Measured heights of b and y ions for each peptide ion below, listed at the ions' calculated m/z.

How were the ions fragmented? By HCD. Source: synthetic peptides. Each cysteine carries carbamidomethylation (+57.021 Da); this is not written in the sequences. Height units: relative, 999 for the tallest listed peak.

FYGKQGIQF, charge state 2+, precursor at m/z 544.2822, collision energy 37
166.086 <999> y1
294.145 <284> y2
311.139 <307> b2
368.160 <103> b3
592.309 <146> y5
624.314 <189> b5
681.336 <312> b6
720.404 <113> y6
777.425 <919> y7
794.420 <215> b7
940.489 <193> y8

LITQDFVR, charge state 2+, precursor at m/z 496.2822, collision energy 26
175.119 <28> y1
227.175 <184> b2
274.187 <11> y2
328.223 <22> b3
332.674 <10> y5^2+
383.198 <109> y6^2+
421.256 <49> y3
439.740 <21> y7^2+
456.282 <1> b4
536.283 <121> y4
571.309 <3> b5
664.341 <120> y5
765.389 <999> y6
878.473 <65> y7

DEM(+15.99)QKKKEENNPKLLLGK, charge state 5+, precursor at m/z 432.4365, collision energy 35
147.113 <892> y1
159.113 <74> y3^2+
204.134 <999> y2
215.655 <17> y4^2+
245.077 <137> b2
256.850 <39> y7^3+
317.218 <573> y3
384.771 <178> y7^2+
392.112 <23> b3
426.199 <28> b10^3+
430.302 <202> y4
452.731 <28> b7^2+
504.303 <28> y13^3+
539.263 <27> b13^3+
543.386 <170> y5
576.958 <82> b14^3+
638.796 <78> b10^2+
695.817 <154> b11^2+
744.343 <45> b12^2+
808.391 <52> b13^2+

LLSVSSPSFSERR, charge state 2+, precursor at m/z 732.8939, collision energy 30
175.119 <663> y1
227.175 <615> b2
314.207 <450> b3
331.220 <742> y2
439.728 <293> y7^2+
483.244 <219> y8^2+
500.308 <68> b5
526.760 <186> y9^2+
576.294 <208> y10^2+
619.810 <999> y11^2+
676.352 <342> y12^2+
878.448 <415> y7
965.480 <193> y8
1052.512 <429> y9
1134.568 <205> b11
1238.612 <238> y11
1290.669 <230> b12

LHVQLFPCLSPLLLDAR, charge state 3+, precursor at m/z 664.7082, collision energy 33
175.119 <89> y1
246.156 <424> y2
251.150 <187> b2
350.219 <105> b3
361.183 <48> y3
369.719 <69> b6^2+
399.248 <206> y7^2+
418.245 <38> b7^2+
442.764 <57> y8^2+
474.267 <117> y4
478.277 <119> b4
587.351 <271> y5
591.361 <315> b5
598.318 <39> b10^2+
627.847 <94> y11^2+
700.435 <130> y6
738.430 <607> b6
797.488 <999> y7
884.520 <381> y8
995.513 <147> b8
997.604 <134> y9
1157.635 <35> y10

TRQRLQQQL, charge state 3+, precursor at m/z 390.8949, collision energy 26
132.102 <224> y1
258.156 <8> b2
260.160 <8> y2
271.662 <53> b4^2+
328.204 <61> b5^2+
392.233 <746> b6^2+
393.235 <34> y6^2+
456.262 <999> b7^2+
457.264 <95> y7^2+
520.291 <824> b8^2+

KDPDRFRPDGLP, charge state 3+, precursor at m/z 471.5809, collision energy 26
116.071 <905> y1
244.129 <72> b2
456.209 <31> b4
458.243 <25> b7^2+
479.267 <80> y8^2+
536.780 <33> y9^2+
564.283 <103> b9^2+
585.307 <758> y10^2+
592.794 <154> b10^2+
642.820 <469> y11^2+
649.336 <999> b11^2+

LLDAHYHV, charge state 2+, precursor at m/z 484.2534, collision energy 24
118.086 <27> y1
227.175 <283> b2
255.145 <68> y2
278.137 <9> y4^2+
313.656 <25> y5^2+
342.202 <111> b3
371.169 <225> y6^2+
413.239 <24> b4
418.208 <93> y3
425.714 <221> b7^2+
427.711 <322> y7^2+
550.298 <41> b5
555.267 <114> y4
626.305 <178> y5
713.362 <27> b6
741.331 <999> y6
850.421 <64> b7
854.416 <172> y7

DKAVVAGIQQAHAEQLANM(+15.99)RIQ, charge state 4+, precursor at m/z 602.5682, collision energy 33
147.076 <479> y1
244.129 <224> b2
260.160 <69> y2
282.152 <15> y4^2+
292.674 <19> b6^2+
315.166 <220> b3
321.184 <46> b7^2+
339.174 <123> y5^2+
374.692 <83> y6^2+
377.727 <44> b8^2+
414.235 <357> b4
416.262 <166> y3
431.234 <22> y7^2+
441.756 <10> b9^2+
473.584 <9> b14^3+
509.256 <26> y13^3+
513.303 <275> b5
516.271 <21> b15^3+
541.304 <10> b11^2+
553.965 <13> b16^3+
563.297 <243> y4
584.340 <185> b6
609.833 <57> b12^2+
641.362 <488> b7
645.352 <88> b13^2+
663.833 <43> y11^2+
677.340 <999> y5
699.351 <41> y12^2+
709.873 <420> b14^2+
748.377 <429> y6
754.446 <120> b8
763.381 <44> y13^2+
773.902 <607> b15^2+
827.410 <50> y14^2+
830.444 <106> b16^2+
861.461 <66> y7
865.963 <21> b17^2+
882.504 <27> b9
912.463 <30> y16^2+
947.981 <20> y17^2+
1081.600 <17> b11
1189.599 <15> y10
1218.659 <16> b12

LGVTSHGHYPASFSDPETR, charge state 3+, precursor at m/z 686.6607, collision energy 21
171.113 <44> b2
276.167 <165> y2
476.735 <355> b9^2+
502.262 <633> y4
525.262 <96> b10^2+
553.759 <999> y10^2+
560.780 <475> b11^2+
604.296 <190> b12^2+
617.289 <92> y5
635.291 <286> y11^2+
677.831 <270> b13^2+
704.321 <277> y6
721.347 <179> b14^2+
778.860 <939> b15^2+
789.400 <143> b8
800.861 <106> y14^2+
844.377 <126> y15^2+
851.389 <88> y7
891.908 <202> b17^2+
894.900 <255> y16^2+
938.421 <263> y8
942.432 <47> b18^2+
944.435 <74> y17^2+
952.464 <492> b9
972.945 <76> y18^2+
1009.458 <68> y9
1106.511 <249> y10

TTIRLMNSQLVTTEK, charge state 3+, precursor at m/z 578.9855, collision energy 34
147.113 <990> y1
203.103 <472> b2
276.155 <243> y2
377.203 <510> y3
459.247 <159> b8^2+
472.288 <225> b4
478.251 <999> y4
577.319 <967> y5
585.372 <177> b5
690.403 <927> y6
716.412 <472> b6
766.927 <358> y13^2+
817.451 <99> y14^2+
818.462 <143> y7
830.455 <502> b7
905.494 <130> y8
917.487 <225> b8
1045.546 <385> b9

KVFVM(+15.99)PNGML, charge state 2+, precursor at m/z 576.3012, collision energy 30
132.102 <901> y1
228.171 <94> b2
263.142 <184> y2
311.175 <36> b5^2+
320.164 <25> y3
375.239 <72> b3
416.723 <162> b7^2+
434.207 <41> y4
445.234 <840> b8^2+
474.307 <195> b4
531.260 <458> y5
621.343 <416> b5
678.295 <107> y6
832.439 <99> b7
889.460 <999> b8
1020.501 <457> b9

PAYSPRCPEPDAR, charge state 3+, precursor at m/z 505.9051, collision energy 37
169.097 <173> b2
175.119 <115> y1
229.622 <6> y4^2+
246.156 <999> y2
332.160 <18> b3
361.183 <4> y3
419.193 <5> b4
458.236 <120> y4
549.261 <51> y9^2+
587.278 <5> y5
592.777 <85> y10^2+
674.309 <248> y11^2+
684.331 <95> y6
709.828 <331> y12^2+
832.377 <5> b7
844.362 <64> y7
1058.472 <6> b9